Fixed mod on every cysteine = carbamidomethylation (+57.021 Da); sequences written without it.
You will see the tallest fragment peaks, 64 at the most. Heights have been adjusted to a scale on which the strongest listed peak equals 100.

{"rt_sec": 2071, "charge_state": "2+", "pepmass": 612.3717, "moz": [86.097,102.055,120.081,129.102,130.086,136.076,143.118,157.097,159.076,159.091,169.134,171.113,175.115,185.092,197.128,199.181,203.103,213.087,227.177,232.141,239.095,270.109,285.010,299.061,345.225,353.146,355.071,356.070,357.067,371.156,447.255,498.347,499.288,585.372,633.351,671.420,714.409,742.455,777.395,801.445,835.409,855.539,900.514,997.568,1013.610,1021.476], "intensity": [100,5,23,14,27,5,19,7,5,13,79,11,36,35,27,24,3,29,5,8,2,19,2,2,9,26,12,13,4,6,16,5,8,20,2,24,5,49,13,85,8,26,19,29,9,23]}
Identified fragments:
585.372: y5
714.409: y6
801.445: y7
900.514: y8
997.568: y9
499.288: y9^2+
227.177: b2
199.181: a2
86.097: L/I immonium
102.055: E immonium
Candidates:
- ILPVSESPLLR - 99%
Modified residues: none; Monoisotopic mass: 1222.7285 Da; Error: +0.3 ppm; Organism: Leishmania mexicana; Residues whose order the peaks leave open: S7-R11

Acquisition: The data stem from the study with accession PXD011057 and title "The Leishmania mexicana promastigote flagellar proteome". The sample derives from Leishmania mexicana MHOM/GT/2001/U1103. Recorded for this sample: run type: fraction series; time: promastigote stage; material: deflagellated cell bodies; extract: detergent-soluble (1% octylglucoside supernatant); fraction: gel slice 3. Proteins were subjected to digestion with trypsin. The measurements were made on Q Exactive.